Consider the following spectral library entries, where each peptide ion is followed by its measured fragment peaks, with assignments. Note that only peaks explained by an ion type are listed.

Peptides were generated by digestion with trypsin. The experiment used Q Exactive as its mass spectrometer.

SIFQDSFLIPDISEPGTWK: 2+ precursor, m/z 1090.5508
120.081 Th, 204 (imm F)
173.129 Th, 129 (a(2))
201.123 Th, 146 (b(2))
213.087 Th, 67 (PD internal)
244.093 Th, 101 (QD internal)
256.129 Th, 62 (PGT internal)
276.134 Th, 195 (FQ internal)
326.171 Th, 71 (IPD internal)
330.182 Th, 43 (b(3)-H2O)
331.125 Th, 54 (QDS internal)
332.123 Th, 73 (DSF-H2O internal)
333.193 Th, 79 (y(2))
348.192 Th, 115 (b(3))
350.135 Th, 76 (DSF internal)
391.161 Th, 249 (FQD internal)
417.212 Th, 45 (y(3)-NH3)
434.240 Th, 48 (y(3))
442.209 Th, 84 (PGTW internal)
461.279 Th, 41 (SFLI internal)
463.219 Th, 94 (DSFL internal)
478.195 Th, 59 (FQDS internal)
542.248 Th, 81 (PDISE internal)
570.303 Th, 127 (y(5)-H2O)
573.269 Th, 49 (b(5)-H2O)
574.256 Th, 37 (b(5)-NH3)
588.314 Th, 999 (y(5))
591.279 Th, 85 (b(5))
660.300 Th, 78 (b(6)-H2O)
678.311 Th, 33 (b(6))
699.345 Th, 69 (y(6)-H2O)
717.359 Th, 46 (y(6))
804.386 Th, 156 (y(7))
807.361 Th, 39 (b(7)-H2O)
917.471 Th, 128 (y(8))
938.459 Th, 33 (b(8))
1032.493 Th, 34 (y(9))
1111.542 Th, 62 (y(10)-H2O)
1129.552 Th, 768 (y(10))
1242.635 Th, 160 (y(11))
1355.724 Th, 84 (y(12))
Match probability: 99%

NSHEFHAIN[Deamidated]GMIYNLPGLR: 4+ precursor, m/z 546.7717
110.071 Th, 56 (imm H)
120.081 Th, 70 (imm F)
136.076 Th, 541 (imm Y)
158.092 Th, 41 (y(1)-NH3)
175.119 Th, 80 (y(1))
221.642 Th, 158 (y(4)++)
268.165 Th, 43 (LPG internal)
278.114 Th, 99 (YN internal)
304.096 Th, 41 (N[Deamidated]GM internal)
345.225 Th, 158 (y(3))
412.177 Th, 77 (b(7)++)
425.250 Th, 100 (y(4)-NH3)
442.277 Th, 999 (y(4))
468.721 Th, 84 (b(8)++)
554.744 Th, 381 (b(10)++)
555.363 Th, 105 (y(5))
620.266 Th, 316 (b(11)++)
669.402 Th, 165 (y(6))
676.806 Th, 134 (b(12)++)
815.441 Th, 68 (y(7)-NH3)
823.349 Th, 99 (b(7))
832.472 Th, 42 (y(7))
936.434 Th, 89 (b(8))
1051.457 Th, 48 (b(9))
1108.479 Th, 83 (b(10))
1239.529 Th, 80 (b(11))
1352.602 Th, 42 (b(12))
Match probability: 98%

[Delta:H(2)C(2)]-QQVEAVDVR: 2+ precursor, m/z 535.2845
127.086 Th, 62 (a(1))
155.082 Th, 200 (b(1))
175.119 Th, 206 (y(1))
229.119 Th, 40 (VE internal)
255.146 Th, 48 (a(2))
266.113 Th, 295 (b(2)-NH3)
274.187 Th, 999 (y(2))
283.140 Th, 159 (b(2))
365.183 Th, 59 (b(3)-NH3)
382.208 Th, 40 (b(3))
389.214 Th, 70 (y(3))
471.254 Th, 31 (y(4)-NH3)
488.283 Th, 118 (y(4))
559.320 Th, 289 (y(5))
670.353 Th, 105 (y(6)-H2O)
688.362 Th, 395 (y(6))
787.432 Th, 276 (y(7))
898.464 Th, 39 (y(8)-NH3)
Match probability: 90%